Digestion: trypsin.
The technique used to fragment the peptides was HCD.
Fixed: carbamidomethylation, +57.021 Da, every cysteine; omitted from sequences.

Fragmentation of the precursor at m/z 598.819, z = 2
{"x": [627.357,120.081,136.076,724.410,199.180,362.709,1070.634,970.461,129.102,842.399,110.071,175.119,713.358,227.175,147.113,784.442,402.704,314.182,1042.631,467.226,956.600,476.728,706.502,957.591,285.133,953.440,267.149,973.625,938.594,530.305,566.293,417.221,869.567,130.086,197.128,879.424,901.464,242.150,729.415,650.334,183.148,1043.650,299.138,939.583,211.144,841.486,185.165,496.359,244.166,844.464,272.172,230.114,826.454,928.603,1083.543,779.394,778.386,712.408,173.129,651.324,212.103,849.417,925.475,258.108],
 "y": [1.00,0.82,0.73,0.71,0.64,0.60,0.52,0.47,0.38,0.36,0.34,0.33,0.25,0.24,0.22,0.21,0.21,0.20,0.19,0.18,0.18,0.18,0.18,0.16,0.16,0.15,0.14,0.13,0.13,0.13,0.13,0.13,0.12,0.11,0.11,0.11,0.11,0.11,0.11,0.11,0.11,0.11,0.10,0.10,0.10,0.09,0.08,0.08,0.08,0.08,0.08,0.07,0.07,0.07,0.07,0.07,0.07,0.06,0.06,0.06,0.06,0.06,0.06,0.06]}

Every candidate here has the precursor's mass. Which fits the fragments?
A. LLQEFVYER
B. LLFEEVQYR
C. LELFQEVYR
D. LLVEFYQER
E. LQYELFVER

A.

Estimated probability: 99%
Peak labels:
immonium F	120.08
immonium Y	136.08
y1	175.12
a2	199.18
b2	227.18
y3	467.23
y7-H2O^2+	476.73
y4	566.29
b6-H2O	712.41
y5	713.36
y6	842.40
y7-NH3	953.44
y7	970.46
y8	1083.54
Probably co-isolated: ILIRPLYSNPPLNGAR, charge 3, m/z 598.68; its peaks: y4 417.22, b4 496.36, y5 530.31, y6 627.36, y7 724.41, b9 1070.63